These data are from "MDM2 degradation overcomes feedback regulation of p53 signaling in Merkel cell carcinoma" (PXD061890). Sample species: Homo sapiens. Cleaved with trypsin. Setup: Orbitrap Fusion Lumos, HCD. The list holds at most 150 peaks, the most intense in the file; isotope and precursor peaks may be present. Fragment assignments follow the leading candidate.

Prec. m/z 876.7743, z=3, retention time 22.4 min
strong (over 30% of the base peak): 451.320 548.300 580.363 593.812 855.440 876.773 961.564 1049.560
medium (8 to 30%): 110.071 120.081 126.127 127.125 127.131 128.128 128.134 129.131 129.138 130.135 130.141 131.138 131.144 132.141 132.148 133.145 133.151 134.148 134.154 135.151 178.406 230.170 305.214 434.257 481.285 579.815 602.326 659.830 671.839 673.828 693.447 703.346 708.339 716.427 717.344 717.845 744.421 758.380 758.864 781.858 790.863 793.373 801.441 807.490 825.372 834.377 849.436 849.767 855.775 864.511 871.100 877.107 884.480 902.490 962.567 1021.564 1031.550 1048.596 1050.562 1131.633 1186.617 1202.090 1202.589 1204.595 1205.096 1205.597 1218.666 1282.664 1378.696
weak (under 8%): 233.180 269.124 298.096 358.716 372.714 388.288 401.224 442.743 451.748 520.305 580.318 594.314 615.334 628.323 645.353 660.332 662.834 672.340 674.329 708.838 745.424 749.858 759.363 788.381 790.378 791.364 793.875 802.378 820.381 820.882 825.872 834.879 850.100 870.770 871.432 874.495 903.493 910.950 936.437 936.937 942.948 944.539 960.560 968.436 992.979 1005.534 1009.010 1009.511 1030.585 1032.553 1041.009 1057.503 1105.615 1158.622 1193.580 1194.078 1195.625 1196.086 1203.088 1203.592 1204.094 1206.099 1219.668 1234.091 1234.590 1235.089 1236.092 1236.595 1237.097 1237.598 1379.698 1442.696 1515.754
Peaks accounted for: y1+ at 451.32 | y2+ at 580.36 | y3+ at 693.45 | y4+ at 807.49 | y5+ at 864.51 | y6+ at 961.56 | y6++ at 481.29 | y7+ at 1048.60 | y8+ at 1195.63 | y9+ at 1282.66 | y10+ at 1442.70 | y11++ at 790.38 | y14++ at 942.95 | y16++ at 1041.01 | b1+ at 434.26 | b2+ at 548.30 | b3+ at 645.35 | b4+ at 744.42 | b5+ at 801.44 | b6+ at 902.49 | b7+ at 1049.56 | b8+ at 1186.62 | b8++ at 593.81 | b9++ at 673.83 | b10++ at 717.34 | b11++ at 790.86 | b12++ at 834.38 | b15++ at 968.44 | y6-NH3+ at 944.54 | y7-H2O+ at 1030.59 | y8-CH4SO+ at 1131.63 | y9-CH4SO+ at 1218.67 | y10-CH4SO+ at 1378.70 | y11-CH4SO+ at 1515.75 | y11-CH4SO++ at 758.38 | y14-CH4SO++ at 910.95 | y16-CH4SO++ at 1009.01 | b3-NH3+ at 628.32 | b6-H2O+ at 884.48 | b7-H2O+ at 1031.55 | b10-H2O++ at 708.34 | b11-H2O++ at 781.86 | b12-H2O++ at 825.37 | a2+ at 520.31 | a4+ at 716.43 | a6+ at 874.50 | a7+ at 1021.56 | a8+ at 1158.62 | p-CH4SO+++ at 855.44 | p-H2O+++ at 870.77 | p+++ at 876.77 | PGN internal at 269.12 | HC[+57.0215] internal at 298.10 | imm. H at 110.07 | imm. F at 120.08 | cleaved tag at 305.21 | tag reporter at 126.13 | tag reporter at 127.13 | tag reporter at 127.13 | tag reporter at 128.13 | tag reporter at 128.13 | tag reporter at 129.13 | tag reporter at 129.14 | tag reporter at 130.14 | tag reporter at 130.14 | tag reporter at 131.14 | tag reporter at 131.14 | tag reporter at 132.14 | tag reporter at 132.15 | tag reporter at 133.15 | tag reporter at 133.15 | tag reporter at 134.15 | tag reporter at 134.15 | tag reporter at 135.15 | b8++ 13C at 594.31 | b9++ 13C at 674.33 | b10-H2O++ 13C at 708.84 | b10++ 13C at 717.85 | b4+ 13C at 745.42 | b11++ 13C at 791.36 | b12-H2O++ 13C at 825.87 | b12++ 13C at 834.88 | p-CH4SO+++ 13C at 855.78 | p-H2O+++ 13C at 871.10 | p-H2O+++ 13C2 at 871.43 | p+++ 13C at 877.11 | b6+ 13C at 903.49 | y6+ 13C at 962.57 | y16-CH4SO++ 13C at 1009.51 | b7-H2O+ 13C at 1032.55 | b7+ 13C at 1050.56 | y9-CH4SO+ 13C at 1219.67 | y10-CH4SO+ 13C at 1379.70
Top hit: [+304.2071]-ENPVGTFHC[+57.0215]SM[+15.9949]SPGNLEK[+304.2071] (confidence 99%)
Modifications: a TMTpro tag on the N-terminus, carbamidomethylation on C9, oxidation on M11 and a TMTpro tag on K18 | Calculated mass: 2627.2969 Da | Precursor error: +1.6 ppm | Explained intensity: 78% | Protein: Tyrosine-protein phosphatase non-receptor type 9 (PTPN9, P43378) | Species: Homo sapiens | Measured neutral mass: 2627.301 Da | Order not fixed by the main ion series: none